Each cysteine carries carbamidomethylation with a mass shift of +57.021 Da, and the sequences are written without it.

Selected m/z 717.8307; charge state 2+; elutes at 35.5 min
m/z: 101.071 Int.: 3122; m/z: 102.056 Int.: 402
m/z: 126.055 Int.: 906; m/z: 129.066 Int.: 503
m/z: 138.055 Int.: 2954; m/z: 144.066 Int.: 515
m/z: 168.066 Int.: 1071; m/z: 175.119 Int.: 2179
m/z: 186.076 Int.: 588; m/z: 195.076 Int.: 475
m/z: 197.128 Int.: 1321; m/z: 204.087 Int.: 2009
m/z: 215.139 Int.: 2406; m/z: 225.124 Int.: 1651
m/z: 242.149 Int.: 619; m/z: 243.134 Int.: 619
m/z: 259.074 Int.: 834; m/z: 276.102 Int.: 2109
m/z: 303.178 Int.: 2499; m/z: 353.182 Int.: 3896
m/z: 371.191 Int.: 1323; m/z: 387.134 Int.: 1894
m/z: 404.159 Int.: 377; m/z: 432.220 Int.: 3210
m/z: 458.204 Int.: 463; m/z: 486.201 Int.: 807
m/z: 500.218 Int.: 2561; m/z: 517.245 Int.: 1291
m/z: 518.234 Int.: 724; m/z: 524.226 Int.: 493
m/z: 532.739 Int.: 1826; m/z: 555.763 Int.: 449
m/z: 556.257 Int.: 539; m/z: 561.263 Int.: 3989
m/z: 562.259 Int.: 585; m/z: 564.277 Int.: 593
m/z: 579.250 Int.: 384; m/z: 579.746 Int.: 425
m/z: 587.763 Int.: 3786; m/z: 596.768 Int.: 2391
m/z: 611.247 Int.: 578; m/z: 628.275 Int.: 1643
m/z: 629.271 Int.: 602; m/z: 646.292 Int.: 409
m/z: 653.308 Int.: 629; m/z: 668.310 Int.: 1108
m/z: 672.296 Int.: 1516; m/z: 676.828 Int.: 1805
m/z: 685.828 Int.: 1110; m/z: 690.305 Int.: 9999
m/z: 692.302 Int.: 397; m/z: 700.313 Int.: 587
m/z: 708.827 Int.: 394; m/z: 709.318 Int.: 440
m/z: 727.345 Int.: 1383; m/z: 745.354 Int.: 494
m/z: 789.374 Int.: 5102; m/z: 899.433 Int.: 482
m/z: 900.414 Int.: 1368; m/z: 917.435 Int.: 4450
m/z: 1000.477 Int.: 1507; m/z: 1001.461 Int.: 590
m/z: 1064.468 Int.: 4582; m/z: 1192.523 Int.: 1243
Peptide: ELQM[Oxidation]QVEEEQR
P(correct): 99%
Mods: oxidation on M4; Molecular formula: C57H95N17O24S; Theoretical neutral mass: 1433.6457 Da; Mass error: +0.8 ppm; Matched intensity: 75%; Backbone bonds with an ion: 10 of 10; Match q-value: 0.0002; Protein: Unc-54 (WBGene00117763, A0A2A6B7G8); Position in protein: 1671-1681; Protein's organism: Pristionchus pacificus
Annotated peaks:
175.119  y1
303.178  y2
432.220  y3
561.263  y4
690.305  y5
789.374  y6
917.435  y7
1064.468  y8
532.739  y8++
1192.523  y9
596.768  y9++
653.308  y10++
243.134  b2
371.191  b3
518.234  b4
646.292  b5
745.354  b6
672.296  y5-H2O
900.414  y7-NH3
524.226  y8-NH3++
587.763  y9-H2O++
225.124  b2-H2O
353.182  b3-H2O
500.218  b4-H2O
628.275  b5-H2O
727.345  b6-H2O
102.056  a1
215.139  a2
685.828  p-CH4SO++
708.827  p-H2O++
709.318  p-NH3++
242.149  LQ internal
276.102  QM[Oxidation] internal
404.159  QM[Oxidation]Q internal
517.245  LQM[Oxidation]Q internal
101.071  immonium Q

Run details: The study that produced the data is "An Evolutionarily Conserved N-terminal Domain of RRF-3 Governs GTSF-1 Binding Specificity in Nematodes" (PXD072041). Species listed for the study: Caenorhabditis briggsae and Pristionchus pacificus. Experimental condition: material: whole animals (gravid adults); genotype: wild type; treatment: IgG control (rabbit IgG); time: adult; extract: immunoprecipitation. Digest: trypsin. Acquisition: HCD on Q Exactive Plus.